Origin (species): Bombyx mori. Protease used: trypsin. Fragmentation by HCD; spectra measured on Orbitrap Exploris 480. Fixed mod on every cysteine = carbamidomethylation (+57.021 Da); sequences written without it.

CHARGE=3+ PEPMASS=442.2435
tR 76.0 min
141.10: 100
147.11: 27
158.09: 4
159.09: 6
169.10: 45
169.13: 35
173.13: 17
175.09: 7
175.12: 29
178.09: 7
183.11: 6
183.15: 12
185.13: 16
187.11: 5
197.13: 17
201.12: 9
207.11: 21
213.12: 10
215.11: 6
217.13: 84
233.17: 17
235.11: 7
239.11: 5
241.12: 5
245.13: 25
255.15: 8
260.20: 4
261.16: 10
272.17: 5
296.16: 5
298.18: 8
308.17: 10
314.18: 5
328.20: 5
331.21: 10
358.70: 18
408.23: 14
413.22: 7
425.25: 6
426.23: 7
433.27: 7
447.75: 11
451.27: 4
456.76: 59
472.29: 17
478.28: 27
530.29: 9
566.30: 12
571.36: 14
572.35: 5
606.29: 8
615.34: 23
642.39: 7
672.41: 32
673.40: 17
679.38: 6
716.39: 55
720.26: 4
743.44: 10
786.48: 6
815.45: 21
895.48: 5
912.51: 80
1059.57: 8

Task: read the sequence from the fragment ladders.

The precursor is at m/z 442.2435, its charge is 3+, and its neutral mass is 1323.709 Da.

y series, read from the C-terminus, starting from water plus a proton (19.018):
y1 175.12: +156.10 = R
y? 331.21: +156.09 = perhaps R, or G + V (order unknown)
y? 478.28: +147.07 = F
y? 615.34: +137.06 = H
y? 716.39: +101.05 = T
y? 815.45: +99.06 = V
y? 912.51: +97.06 = P
y? 1059.57: +147.06 = F
From: last y ion; to: whole peptide (MH+); difference: 265.15 = perhaps H + K (order unknown)

Reading from the N-terminal end, the b series starts at a proton (1.007):
b2 169.10: +168.09 = perhaps A + P (order unknown)
b4 413.22: +244.12 = perhaps F + P, or L/I + M (order unknown)

Across the two ladders, b 169.10 to the complement of y 1059.57: 97.05 = P

Result: [gap 168.09]PFPVTHF[gap 156.09]R, incomplete where a mass is shown.

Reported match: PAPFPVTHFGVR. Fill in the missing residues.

The gap of 168.09 is PA, calculated 168.090.
The gap of 156.09 is GV, calculated 156.090.
Whole peptide: calculated 1323.709 Da, measured 1323.709.

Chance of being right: 99%
Assigned peaks: 141.10 -> a(2) | 158.09 -> y(1)-NH3 | 169.10 -> b(2) | 169.13 -> internal PV-CO | 173.13 -> internal VT-CO | 175.12 -> y(1) | 183.11 -> internal VT-H2O | 197.13 -> internal PV | 201.12 -> internal VT | 217.13 -> internal PF-CO | 239.11 -> internal TH | 245.13 -> internal PF | 298.18 -> internal PVT | 308.17 -> y(5)++ | 331.21 -> y(3) | 358.70 -> y(6)++ | 408.23 -> y(7)++ | 413.22 -> b(4) | 447.75 -> y(8)-H2O++ | 456.76 -> y(8)++ | 478.28 -> y(4) | 530.29 -> y(9)++ | 615.34 -> y(5) | 716.39 -> y(6) | 815.45 -> y(7) | 895.48 -> y(8)-NH3 | 912.51 -> y(8) | 1059.57 -> y(9)